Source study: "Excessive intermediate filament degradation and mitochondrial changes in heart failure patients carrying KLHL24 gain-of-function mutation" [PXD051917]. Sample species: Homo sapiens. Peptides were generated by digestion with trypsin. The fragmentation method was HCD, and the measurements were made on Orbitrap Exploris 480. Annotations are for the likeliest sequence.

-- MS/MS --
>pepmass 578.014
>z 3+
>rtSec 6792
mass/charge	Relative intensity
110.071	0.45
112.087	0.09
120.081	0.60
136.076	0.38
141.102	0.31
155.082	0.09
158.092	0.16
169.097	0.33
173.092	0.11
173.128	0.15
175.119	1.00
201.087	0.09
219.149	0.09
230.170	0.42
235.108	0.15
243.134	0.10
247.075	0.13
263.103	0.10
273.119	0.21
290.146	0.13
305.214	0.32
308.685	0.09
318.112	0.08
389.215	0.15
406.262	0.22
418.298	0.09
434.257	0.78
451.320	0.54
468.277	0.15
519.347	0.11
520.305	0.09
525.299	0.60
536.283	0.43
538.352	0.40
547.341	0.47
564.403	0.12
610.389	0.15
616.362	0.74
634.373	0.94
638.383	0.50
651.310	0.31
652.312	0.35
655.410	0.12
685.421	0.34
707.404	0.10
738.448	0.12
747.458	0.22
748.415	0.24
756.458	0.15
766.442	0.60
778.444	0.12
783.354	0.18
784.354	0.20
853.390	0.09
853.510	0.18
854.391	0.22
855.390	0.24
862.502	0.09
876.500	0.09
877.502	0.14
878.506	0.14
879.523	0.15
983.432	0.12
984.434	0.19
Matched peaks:
ion	m/z
F immonium	120.08
Y immonium	136.08
whole tag	305.21
y1	451.32
b1	468.28
b2	525.30
y2	538.35
a3	610.39
b3	638.38
y3	685.42
y4-H2O	738.45
y4	756.46
b4	766.44
y5	853.51
b5-NH3	862.50
b5	879.52
Putative peptide: [TMTpro]-YGLQLPAFSK[TMTpro] (99%)
Elemental formula: C70[13C]14H132N14[15N]4O20
Bond coverage: 9 of 9
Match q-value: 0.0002
Protein match: Ras GTPase-activating-like protein IQGAP3 (IQGAP3, Q86VI3)
Location: 182-191
Taxon: Homo sapiens
Residues the ladder does not order: none
Probable second peptide in the scan: [TMTpro]-EISIEAMDFVDR (3+), giving y1 175.12, y2 290.15, y3 389.22, y4 536.28, b2 547.34, b3 634.37, y5 651.31, b4 747.46, y7 853.39, b5 876.50